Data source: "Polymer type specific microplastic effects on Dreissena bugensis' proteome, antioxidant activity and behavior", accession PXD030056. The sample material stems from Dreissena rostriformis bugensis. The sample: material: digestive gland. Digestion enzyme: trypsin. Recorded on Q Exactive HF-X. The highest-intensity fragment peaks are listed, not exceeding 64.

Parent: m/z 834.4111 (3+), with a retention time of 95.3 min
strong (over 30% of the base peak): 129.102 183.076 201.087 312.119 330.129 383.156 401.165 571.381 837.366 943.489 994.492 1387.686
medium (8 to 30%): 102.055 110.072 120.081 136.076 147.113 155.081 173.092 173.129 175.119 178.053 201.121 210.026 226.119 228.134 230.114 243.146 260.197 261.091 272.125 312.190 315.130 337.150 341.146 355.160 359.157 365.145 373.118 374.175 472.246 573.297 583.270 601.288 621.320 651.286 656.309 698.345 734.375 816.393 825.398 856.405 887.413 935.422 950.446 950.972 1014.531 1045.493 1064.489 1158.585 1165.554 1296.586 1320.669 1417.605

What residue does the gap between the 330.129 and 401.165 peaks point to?
Gap 71.036: alanine (A), residue mass 71.037.

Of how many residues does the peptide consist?
It has 23 residues.

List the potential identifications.
EAEAISAAENKPFEAPC[+57.0215]DPTLLK
ID confidence: high, 99%

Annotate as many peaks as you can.
201.087 [b2], 571.381 [y5], 1387.686 [y12], 312.119 [b3-H2O], 943.489 [y8], 129.102 [y1-H2O], 383.156 [b4-H2O], 330.129 [b3], 401.165 [b4], 994.492 [y18++], 183.076 [b2-H2O], 173.129 [int. IS-CO], 1014.531 [y9], 147.113 [y1], 173.092 [a2], 243.146 [int. NK], 201.121 [int. IS], 102.055 [a1], 472.246 [y8++], 120.081 [immonium F], 373.118 [int. PC[+57.0215]D], 260.197 [y2], 272.125 [int. AEA], 315.130 [int. AEN], 359.157 [int. SAAE], 583.270 [b6-H2O], 950.972 [y17++], 601.288 [b6], 230.114 [int. SAA], 312.190 [int. PTL]

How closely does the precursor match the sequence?
Against the calculated m/z of 834.4125, the error is -1.6 ppm.

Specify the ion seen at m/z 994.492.
What appears at m/z 994.492 is y18++, namely the last 18 residues (SAAENKPFEAPCDPTLLK), charge 2+.

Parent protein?
EDR1/CTR1/ARMC3-like peptidase-like domain-containing protein (DPMN_113434, A0A9D4KHI2, Dreissena polymorpha), residues 731 to 753.